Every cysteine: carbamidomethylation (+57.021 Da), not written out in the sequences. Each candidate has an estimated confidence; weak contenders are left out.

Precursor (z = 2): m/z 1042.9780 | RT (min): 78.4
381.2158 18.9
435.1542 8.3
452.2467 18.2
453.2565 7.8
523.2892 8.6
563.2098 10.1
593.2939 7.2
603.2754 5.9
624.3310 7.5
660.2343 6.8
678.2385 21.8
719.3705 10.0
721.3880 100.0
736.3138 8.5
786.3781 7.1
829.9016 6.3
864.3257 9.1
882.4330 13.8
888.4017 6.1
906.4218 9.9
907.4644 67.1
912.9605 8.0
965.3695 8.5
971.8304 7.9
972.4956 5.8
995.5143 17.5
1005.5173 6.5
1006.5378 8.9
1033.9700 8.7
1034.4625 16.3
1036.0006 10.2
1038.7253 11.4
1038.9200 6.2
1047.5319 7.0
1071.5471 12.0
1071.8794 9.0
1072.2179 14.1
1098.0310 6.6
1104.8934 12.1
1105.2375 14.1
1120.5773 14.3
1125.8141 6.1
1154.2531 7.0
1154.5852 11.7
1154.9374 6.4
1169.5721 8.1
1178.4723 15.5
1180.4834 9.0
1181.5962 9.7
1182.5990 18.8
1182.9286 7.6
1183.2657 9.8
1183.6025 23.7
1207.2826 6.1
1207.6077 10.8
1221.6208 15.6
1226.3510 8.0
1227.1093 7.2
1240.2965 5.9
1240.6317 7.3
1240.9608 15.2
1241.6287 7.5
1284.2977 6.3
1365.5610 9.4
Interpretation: MSTDQDWTNVWPAATSFK (secure)
Modified residues: none
Elemental formula: C93H133N23O30S
Calculated monoisotopic mass: 2083.9309 Da
Precursor error: +5.0 ppm
Cleavages seen: 10 of 17
Measured neutral mass: 2083.941 Da
Order not shown by the fragments: M1-D4, A13-T15, S16-K18
Annotated peaks:
381.2158,y3+ +SFK
624.3310,y6+ +AAT
721.3880,y7+ +P
907.4644,y8+ +W
1006.5378,y9+ +V
1120.5773,y10+ +N
1221.6208,y11+ +T
435.1542,b4+
563.2098,b5+ +Q
678.2385,b6+ +D
864.3257,b7+ +W
965.3695,b8+ +T
1178.4723,b10+ +NV
660.2343,b6-H2O+
1033.9700,precursor-H2O++
1034.4625,precursor-NH3++

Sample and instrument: Sample: Adineta vaga. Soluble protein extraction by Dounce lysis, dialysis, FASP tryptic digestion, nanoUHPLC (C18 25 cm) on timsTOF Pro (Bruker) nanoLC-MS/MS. Proteins were subjected to digestion with trypsin. Tandem mass spectra were obtained on timsTOF Pro.